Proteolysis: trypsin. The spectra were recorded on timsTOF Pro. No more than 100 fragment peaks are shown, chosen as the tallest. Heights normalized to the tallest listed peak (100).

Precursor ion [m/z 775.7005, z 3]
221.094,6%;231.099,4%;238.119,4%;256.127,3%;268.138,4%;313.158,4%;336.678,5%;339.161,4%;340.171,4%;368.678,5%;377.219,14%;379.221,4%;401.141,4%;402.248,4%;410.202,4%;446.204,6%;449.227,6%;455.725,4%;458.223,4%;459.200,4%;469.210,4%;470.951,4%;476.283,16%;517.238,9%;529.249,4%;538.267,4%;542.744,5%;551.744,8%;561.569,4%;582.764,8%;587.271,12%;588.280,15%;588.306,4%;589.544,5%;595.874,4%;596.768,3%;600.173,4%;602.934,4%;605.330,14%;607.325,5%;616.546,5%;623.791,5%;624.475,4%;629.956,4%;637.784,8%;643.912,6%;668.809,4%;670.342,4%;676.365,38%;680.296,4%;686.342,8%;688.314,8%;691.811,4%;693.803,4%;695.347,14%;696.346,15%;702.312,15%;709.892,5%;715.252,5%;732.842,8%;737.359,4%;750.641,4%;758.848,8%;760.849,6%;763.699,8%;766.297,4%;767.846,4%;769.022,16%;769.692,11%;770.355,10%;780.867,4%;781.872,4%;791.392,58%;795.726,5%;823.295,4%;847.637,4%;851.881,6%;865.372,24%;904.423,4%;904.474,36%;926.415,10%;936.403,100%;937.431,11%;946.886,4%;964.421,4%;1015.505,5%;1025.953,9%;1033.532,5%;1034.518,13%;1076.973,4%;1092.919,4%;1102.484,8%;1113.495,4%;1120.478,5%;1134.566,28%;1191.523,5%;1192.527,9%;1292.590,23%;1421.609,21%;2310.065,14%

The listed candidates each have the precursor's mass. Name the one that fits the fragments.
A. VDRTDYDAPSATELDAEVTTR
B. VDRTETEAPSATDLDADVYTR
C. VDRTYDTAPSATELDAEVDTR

A, which is VDRTDYDAPSATELDAEVTTR.

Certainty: secure
Annotation: 231.10 -> int(TE), 377.22 -> y3, 476.28 -> y4, 517.24 -> b9 2+, 551.74 -> b10-H2O 2+, 587.27 -> b5, 588.31 -> y5-NH3, 605.33 -> y5, 637.78 -> b12-H2O 2+, 676.37 -> y6, 686.34 -> y13-H2O 2+, 695.35 -> y13 2+, 702.31 -> b13-H2O 2+, 758.85 -> b14-H2O 2+, 767.85 -> b14 2+, 769.69 -> precursor-H2O 3+, 791.39 -> y7, 851.88 -> b16-H2O 2+, 865.37 -> b7, 904.47 -> y8, 936.40 -> b8, 1015.51 -> y9-H2O, 1033.53 -> y9, 1102.48 -> b10-H2O, 1113.50 -> y20 2+, 1120.48 -> b10, 1134.57 -> y10, 1191.52 -> b11, 1292.59 -> b12, 1421.61 -> b13